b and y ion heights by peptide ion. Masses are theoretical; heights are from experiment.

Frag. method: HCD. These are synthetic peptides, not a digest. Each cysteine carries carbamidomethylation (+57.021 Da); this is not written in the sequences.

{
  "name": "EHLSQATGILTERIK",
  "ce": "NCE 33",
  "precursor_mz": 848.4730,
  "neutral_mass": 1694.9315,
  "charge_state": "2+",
  "data": [[147.113, 4175, "y1"], [267.109, 10000, "b2"], [380.193, 5137, "b3"], [646.388, 1783, "y5"], [715.422, 1967, "y13^2"], [759.472, 3179, "y6"], [783.952, 2460, "y14^2"], [929.578, 2368, "y8"], [1030.625, 4377, "y9"], [1101.663, 4509, "y10"], [1316.753, 8032, "y12"], [1429.837, 4231, "y13"]]
}

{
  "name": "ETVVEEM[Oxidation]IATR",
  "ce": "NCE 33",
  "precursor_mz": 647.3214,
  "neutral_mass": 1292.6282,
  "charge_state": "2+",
  "data": [[175.119, 1560, "y1"], [231.098, 2559, "b2"], [276.167, 1678, "y2"], [304.165, 115, "y5^2"], [330.166, 2158, "b3"], [347.204, 2830, "y3"], [429.234, 477, "b4"], [433.208, 105, "y7^2"], [460.288, 1743, "y4"], [482.742, 532, "y8^2"], [532.276, 190, "y9^2"], [607.323, 1980, "y5"], [736.366, 4802, "y6"], [865.408, 10000, "y7"], [947.439, 206, "b8"], [964.477, 6401, "y8"], [1063.545, 1548, "y9"]]
}

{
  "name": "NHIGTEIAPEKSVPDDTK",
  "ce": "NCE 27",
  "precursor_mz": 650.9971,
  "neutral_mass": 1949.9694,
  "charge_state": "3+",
  "data": [[147.113, 1240, "y1"], [248.160, 4011, "y2"], [252.109, 5425, "b2"], [363.187, 798, "y3"], [365.193, 2288, "b3"], [383.198, 389, "b7^2"], [445.235, 474, "y8^2"], [509.756, 258, "y9^2"], [558.283, 4189, "y10^2"], [575.267, 2198, "y5"], [593.801, 903, "y11^2"], [639.328, 1776, "b12^2"], [650.343, 10000, "y12^2"], [652.305, 1459, "b6"], [674.336, 663, "y6"], [688.862, 346, "b13^2"], [737.388, 379, "b14^2"], [761.368, 1191, "y7"], [765.388, 1726, "y14^2"], [765.389, 1726, "b7"], [793.899, 6743, "y15^2"], [794.902, 365, "b15^2"], [836.426, 2493, "b8"], [850.441, 5591, "y16^2"], [852.415, 1782, "b16^2"], [889.463, 614, "y8"], [902.939, 311, "b17^2"], [1018.505, 417, "y9"], [1115.558, 2159, "y10"], [1186.595, 464, "y11"], [1703.823, 249, "b16"]]
}

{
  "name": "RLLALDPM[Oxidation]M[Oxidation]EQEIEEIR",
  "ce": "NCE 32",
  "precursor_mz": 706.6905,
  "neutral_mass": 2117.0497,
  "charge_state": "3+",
  "data": [[175.119, 1043, "y1"], [288.203, 1235, "y2"], [383.277, 486, "b3"], [390.242, 745, "b7^2"], [417.246, 881, "y3"], [454.314, 652, "b4"], [463.760, 215, "b8^2"], [537.278, 169, "b9^2"], [546.288, 1736, "y4"], [567.398, 1606, "b5"], [659.372, 1757, "y5"], [670.297, 144, "y10^2"], [682.425, 10000, "b6"], [718.823, 2406, "y11^2"], [730.350, 402, "b12^2"], [776.337, 141, "y12^2"], [779.477, 208, "b7"], [788.415, 1813, "y6"], [916.473, 1920, "y7"], [926.513, 1261, "b8"], [1045.516, 1217, "y8"], [1073.548, 170, "b9"], [1192.551, 698, "y9"], [1202.591, 367, "b10"]]
}

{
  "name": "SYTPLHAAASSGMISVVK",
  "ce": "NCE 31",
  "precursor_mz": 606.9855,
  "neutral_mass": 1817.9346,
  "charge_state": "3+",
  "data": [[147.113, 3706, "y1"], [173.128, 1276, "y3^2"], [246.181, 2917, "y2"], [251.103, 7666, "b2"], [345.250, 741, "y3"], [352.150, 2029, "b3"], [432.282, 3237, "y4"], [454.250, 426, "y9^2"], [545.366, 2351, "y5"], [629.335, 5547, "y13^2"], [676.406, 1235, "y6"], [685.877, 797, "y14^2"], [733.428, 4236, "y7"], [734.403, 5884, "y15^2"], [784.927, 10000, "y16^2"], [820.460, 3279, "y8"], [841.420, 580, "b8"], [907.492, 3149, "y9"], [912.457, 881, "b9"], [978.529, 3228, "y10"], [1049.566, 3330, "y11"], [1120.603, 3169, "y12"], [1257.662, 873, "y13"]]
}

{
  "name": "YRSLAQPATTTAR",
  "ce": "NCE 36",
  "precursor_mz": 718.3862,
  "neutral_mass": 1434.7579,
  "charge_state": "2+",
  "data": [[175.119, 5801, "y1"], [246.156, 704, "y2"], [320.172, 2451, "b2"], [347.204, 757, "y3"], [360.195, 257, "b6^2"], [407.204, 684, "b3"], [408.722, 1097, "b7^2"], [444.240, 621, "b8^2"], [448.251, 550, "y4"], [494.764, 524, "b9^2"], [520.288, 545, "b4"], [549.299, 580, "y5"], [591.325, 1720, "b5"], [620.336, 287, "y6"], [636.855, 654, "y12^2"], [717.389, 10000, "y7"], [719.383, 8530, "b6"], [845.448, 3032, "y8"], [887.473, 1849, "b8"], [916.485, 4453, "y9"], [988.521, 1042, "b9"], [1029.569, 2115, "y10"], [1089.569, 464, "b10"], [1116.601, 6650, "y11"], [1190.616, 676, "b11"], [1261.654, 1287, "b12"]]
}

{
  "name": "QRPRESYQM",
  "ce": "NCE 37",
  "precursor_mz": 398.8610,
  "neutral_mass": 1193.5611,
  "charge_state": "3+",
  "data": [[150.058, 10000, "y1"], [269.664, 2489, "b4^2"], [285.167, 4678, "b2"], [334.185, 3850, "b5^2"], [377.701, 9448, "b6^2"], [459.233, 5146, "b7^2"], [523.262, 1072, "b8^2"]]
}

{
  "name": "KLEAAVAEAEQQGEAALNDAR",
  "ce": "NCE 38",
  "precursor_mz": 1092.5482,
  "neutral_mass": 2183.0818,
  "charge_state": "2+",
  "data": [[175.119, 2078, "y1"], [242.186, 942, "b2"], [246.156, 10000, "y2"], [361.183, 838, "y3"], [371.229, 791, "b3"], [442.266, 1459, "b4"], [475.226, 574, "y4"], [513.303, 1838, "b5"], [588.310, 853, "y5"], [612.372, 1141, "b6"], [659.347, 1218, "y6"], [683.409, 840, "b7"], [730.384, 2296, "y7"], [916.448, 2048, "y9"], [1044.507, 1378, "y10"], [1172.565, 2073, "y11"], [1301.608, 1526, "y12"], [1372.645, 3203, "y13"], [1501.688, 2029, "y14"], [1572.725, 4802, "y15"], [1671.793, 1782, "y16"], [1742.830, 715, "y17"]]
}